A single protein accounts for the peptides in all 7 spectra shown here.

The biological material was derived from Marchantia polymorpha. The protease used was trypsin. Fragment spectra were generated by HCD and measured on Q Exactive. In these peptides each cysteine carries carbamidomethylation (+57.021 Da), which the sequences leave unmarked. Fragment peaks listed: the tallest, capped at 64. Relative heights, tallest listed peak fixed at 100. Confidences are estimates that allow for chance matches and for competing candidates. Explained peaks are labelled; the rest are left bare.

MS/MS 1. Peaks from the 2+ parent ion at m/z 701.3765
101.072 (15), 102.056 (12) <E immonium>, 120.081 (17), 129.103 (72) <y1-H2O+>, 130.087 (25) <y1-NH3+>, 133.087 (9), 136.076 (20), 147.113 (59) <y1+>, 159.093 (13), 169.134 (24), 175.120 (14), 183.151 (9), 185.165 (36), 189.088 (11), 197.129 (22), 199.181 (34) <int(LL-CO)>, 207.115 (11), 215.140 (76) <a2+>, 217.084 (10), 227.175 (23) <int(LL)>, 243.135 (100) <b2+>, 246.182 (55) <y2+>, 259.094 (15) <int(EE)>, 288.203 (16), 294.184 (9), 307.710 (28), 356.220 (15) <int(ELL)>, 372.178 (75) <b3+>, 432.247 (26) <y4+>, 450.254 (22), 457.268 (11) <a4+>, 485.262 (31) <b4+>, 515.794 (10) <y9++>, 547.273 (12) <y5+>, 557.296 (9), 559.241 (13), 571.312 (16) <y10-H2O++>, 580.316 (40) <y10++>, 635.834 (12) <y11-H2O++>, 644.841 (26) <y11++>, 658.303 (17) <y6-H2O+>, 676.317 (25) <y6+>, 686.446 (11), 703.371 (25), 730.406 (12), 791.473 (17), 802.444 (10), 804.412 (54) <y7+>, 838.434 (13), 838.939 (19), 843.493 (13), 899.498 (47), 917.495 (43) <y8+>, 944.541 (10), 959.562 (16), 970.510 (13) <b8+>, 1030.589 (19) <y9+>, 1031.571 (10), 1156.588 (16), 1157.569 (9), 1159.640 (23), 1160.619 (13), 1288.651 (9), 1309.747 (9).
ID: IEELLKEDGEVK, very strong

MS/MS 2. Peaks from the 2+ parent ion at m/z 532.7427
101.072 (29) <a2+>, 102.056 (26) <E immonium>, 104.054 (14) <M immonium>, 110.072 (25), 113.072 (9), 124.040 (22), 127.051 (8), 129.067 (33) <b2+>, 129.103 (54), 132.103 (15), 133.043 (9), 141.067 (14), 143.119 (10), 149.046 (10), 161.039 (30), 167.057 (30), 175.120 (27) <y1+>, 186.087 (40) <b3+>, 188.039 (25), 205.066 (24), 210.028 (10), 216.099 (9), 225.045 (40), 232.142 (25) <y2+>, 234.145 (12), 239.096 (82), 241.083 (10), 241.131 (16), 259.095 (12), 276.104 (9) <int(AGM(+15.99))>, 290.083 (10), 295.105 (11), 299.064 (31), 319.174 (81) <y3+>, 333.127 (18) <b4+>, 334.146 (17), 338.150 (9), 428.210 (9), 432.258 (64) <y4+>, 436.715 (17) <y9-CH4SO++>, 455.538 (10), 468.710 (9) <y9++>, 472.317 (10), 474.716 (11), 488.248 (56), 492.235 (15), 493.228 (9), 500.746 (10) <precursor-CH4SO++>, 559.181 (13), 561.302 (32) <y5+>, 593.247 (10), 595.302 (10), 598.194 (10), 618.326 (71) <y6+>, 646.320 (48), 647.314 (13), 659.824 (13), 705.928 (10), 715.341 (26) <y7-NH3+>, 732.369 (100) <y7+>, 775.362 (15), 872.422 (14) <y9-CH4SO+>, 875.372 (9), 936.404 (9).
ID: GAGM(+15.99)NGEISGR, very strong

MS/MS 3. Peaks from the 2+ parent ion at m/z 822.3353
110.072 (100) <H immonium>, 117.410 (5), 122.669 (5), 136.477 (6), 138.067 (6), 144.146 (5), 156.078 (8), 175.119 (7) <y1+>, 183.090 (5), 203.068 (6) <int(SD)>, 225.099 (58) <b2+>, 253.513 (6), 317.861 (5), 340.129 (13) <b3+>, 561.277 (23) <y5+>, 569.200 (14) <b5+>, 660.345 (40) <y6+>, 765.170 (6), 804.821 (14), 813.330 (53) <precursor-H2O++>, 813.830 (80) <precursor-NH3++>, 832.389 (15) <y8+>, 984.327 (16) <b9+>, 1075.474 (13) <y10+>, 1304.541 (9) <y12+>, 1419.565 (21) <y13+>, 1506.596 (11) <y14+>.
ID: HSDNDENGDVGNQSR, very strong

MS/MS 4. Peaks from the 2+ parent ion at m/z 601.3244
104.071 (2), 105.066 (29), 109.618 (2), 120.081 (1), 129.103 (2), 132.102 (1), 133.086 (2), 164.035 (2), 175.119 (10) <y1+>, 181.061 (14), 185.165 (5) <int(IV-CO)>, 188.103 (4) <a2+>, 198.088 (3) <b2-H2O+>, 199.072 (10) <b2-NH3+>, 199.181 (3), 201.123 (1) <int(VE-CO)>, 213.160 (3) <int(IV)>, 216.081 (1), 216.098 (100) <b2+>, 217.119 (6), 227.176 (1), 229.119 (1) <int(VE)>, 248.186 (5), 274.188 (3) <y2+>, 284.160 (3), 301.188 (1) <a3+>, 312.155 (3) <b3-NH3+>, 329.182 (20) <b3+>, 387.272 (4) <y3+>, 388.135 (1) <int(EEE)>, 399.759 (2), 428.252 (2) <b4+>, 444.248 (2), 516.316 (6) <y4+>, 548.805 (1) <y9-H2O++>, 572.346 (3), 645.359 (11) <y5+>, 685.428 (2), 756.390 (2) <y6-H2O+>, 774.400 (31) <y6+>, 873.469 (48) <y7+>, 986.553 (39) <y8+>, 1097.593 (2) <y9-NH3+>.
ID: SQIVEEELVR, very strong

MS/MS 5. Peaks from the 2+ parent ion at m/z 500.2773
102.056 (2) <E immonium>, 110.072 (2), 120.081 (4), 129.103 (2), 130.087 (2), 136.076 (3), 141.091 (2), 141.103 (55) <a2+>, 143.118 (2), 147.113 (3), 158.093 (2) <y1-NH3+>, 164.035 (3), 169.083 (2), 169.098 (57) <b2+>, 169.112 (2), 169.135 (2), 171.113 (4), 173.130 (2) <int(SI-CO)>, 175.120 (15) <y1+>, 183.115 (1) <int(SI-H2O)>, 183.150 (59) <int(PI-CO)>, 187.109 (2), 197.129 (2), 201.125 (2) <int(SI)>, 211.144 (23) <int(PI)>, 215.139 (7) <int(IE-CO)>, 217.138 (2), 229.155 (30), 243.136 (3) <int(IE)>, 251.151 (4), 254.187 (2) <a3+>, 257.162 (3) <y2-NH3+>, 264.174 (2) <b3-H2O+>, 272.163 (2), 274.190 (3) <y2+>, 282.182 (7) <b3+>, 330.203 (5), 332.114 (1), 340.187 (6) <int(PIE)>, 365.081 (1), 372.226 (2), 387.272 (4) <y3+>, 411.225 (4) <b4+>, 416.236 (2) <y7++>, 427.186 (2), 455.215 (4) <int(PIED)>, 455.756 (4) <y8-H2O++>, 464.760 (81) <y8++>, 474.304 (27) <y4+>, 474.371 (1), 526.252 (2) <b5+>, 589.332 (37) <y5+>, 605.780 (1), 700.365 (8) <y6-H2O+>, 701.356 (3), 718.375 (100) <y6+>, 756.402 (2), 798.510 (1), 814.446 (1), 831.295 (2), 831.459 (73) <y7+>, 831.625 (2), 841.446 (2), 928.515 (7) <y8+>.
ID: APIEDSIVR, very strong

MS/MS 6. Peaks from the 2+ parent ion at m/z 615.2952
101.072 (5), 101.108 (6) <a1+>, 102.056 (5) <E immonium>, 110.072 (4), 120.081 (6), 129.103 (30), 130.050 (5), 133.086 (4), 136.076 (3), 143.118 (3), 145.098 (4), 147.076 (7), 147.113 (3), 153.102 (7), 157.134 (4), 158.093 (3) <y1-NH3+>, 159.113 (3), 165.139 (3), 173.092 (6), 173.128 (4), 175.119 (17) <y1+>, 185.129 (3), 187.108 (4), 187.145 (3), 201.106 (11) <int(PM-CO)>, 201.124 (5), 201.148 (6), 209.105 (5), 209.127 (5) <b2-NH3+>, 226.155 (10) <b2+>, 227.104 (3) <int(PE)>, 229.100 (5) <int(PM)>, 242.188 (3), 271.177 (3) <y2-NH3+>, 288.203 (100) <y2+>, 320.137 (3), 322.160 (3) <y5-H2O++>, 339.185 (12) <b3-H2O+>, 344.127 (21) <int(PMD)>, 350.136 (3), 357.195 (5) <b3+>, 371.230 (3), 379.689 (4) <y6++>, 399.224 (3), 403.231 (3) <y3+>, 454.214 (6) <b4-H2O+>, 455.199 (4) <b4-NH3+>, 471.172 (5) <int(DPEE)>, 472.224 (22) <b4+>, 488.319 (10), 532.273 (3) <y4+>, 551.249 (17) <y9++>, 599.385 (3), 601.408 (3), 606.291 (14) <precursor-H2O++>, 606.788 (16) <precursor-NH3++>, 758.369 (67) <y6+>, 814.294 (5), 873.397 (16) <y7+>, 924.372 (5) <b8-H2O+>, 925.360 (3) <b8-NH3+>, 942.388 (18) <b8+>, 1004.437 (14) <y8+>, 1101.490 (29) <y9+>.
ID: KPMDPEEDLR, very strong

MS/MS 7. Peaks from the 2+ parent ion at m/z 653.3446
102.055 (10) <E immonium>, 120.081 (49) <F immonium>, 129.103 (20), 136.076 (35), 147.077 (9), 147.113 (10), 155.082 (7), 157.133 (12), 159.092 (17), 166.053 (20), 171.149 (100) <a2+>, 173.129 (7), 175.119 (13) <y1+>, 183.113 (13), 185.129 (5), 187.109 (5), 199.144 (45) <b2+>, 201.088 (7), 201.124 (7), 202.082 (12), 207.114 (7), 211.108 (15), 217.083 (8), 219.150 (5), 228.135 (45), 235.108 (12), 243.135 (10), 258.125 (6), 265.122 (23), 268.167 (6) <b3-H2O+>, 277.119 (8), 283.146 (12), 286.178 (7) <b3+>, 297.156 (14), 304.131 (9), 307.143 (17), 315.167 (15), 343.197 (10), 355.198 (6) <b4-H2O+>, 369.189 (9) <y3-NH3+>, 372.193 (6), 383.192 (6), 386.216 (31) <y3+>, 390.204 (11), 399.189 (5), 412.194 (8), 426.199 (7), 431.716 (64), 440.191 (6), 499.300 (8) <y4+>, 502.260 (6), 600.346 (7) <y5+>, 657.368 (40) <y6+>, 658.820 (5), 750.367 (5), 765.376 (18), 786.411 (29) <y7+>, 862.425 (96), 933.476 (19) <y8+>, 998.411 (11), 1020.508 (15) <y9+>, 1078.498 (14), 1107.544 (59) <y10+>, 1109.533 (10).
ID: VVSSFEGTLPNR, very strong
Another precursor seems to contribute: LNSEPPNMTFR, 2+, precursor 653.32. Ions: b2+ 228.14, b3+ 315.17, y6+ 765.38, y7+ 862.43, y9+ 1078.50

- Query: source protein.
  dynamin GTPase (AXG93_1838s1110, A0A176WGT2).

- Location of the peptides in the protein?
  APIEDSIVR (151-159), SQIVEEELVR (315-324), VVSSFEGTLPNR (365-376), KPMDPEEDLR (758-767), IEELLKEDGEVK (820-831), GAGMNGEISGR (910-920), HSDNDENGDVGNQSR (921-935).

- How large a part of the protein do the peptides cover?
  79 of 955 residues covered (8%).